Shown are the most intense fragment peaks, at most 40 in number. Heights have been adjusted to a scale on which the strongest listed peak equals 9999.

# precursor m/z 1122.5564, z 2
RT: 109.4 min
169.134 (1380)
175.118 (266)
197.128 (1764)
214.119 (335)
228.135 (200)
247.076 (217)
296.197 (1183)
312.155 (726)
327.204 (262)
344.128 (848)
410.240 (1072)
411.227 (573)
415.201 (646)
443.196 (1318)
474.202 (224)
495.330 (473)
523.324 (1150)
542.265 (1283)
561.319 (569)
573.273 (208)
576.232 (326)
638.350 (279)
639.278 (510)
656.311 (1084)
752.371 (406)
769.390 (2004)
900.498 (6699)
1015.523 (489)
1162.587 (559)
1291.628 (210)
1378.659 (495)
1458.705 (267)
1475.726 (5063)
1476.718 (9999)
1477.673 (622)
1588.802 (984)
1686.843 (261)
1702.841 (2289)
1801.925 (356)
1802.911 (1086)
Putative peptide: MDPVVNLPSEFDPLEC[Carbamidomethyl]ILR
Certainty: 99%
Mods: carbamidomethylation on C16 | Molecular formula: C99H158N24O31S2 | Calculated monoisotopic mass: 2243.0966 Da | Error: +0.7 ppm | Share of listed intensity explained: 73% | Cleavages seen: 13 of 18 | Observed mass: 2243.098 Da | Order not shown by the fragments: M1-D2, P13-E15, C16-L18
Fragment assignments:
169.134 (1380) = int PV-CO
175.118 (266) = y1+
197.128 (1764) = int PV
214.119 (335) = int VN
228.135 (200) = int NL
247.076 (217) = b2+
296.197 (1183) = int PVV
312.155 (726) = int DPV
327.204 (262) = int VNL
344.128 (848) = b3+
410.240 (1072) = int PVVN
411.227 (573) = int DPVV
415.201 (646) = a4+
443.196 (1318) = b4+
474.202 (224) = ?
495.330 (473) = ?
523.324 (1150) = int PVVNL
542.265 (1283) = b5+
561.319 (569) = y4+
573.273 (208) = ?
576.232 (326) = int PSEFD
638.350 (279) = ?
639.278 (510) = b6-NH3+
656.311 (1084) = b6+
752.371 (406) = b7-NH3+
769.390 (2004) = b7+
900.498 (6699) = y7+
1015.523 (489) = y8+
1162.587 (559) = y9+
1291.628 (210) = y10+
1378.659 (495) = y11+
1458.705 (267) = y12-NH3+
1475.726 (5063) = y12+
1476.718 (9999) = ?
1477.673 (622) = ?
1588.802 (984) = y13+
1686.843 (261) = ?
1702.841 (2289) = y14+
1801.925 (356) = y15+
1802.911 (1086) = ?

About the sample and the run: Organism(s): Sordaria macrospora. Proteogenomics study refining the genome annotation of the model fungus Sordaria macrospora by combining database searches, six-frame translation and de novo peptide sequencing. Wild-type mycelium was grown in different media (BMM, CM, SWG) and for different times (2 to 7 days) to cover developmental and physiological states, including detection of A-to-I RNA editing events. Recorded for this sample: strain: R19027 (wild type); genotype: wild type; genome: PRJNA391581; material: mycelium; time: 7 days; medium: BMM liquid medium; method: trypsin digestion, pH 8. Digestion was done with trypsin.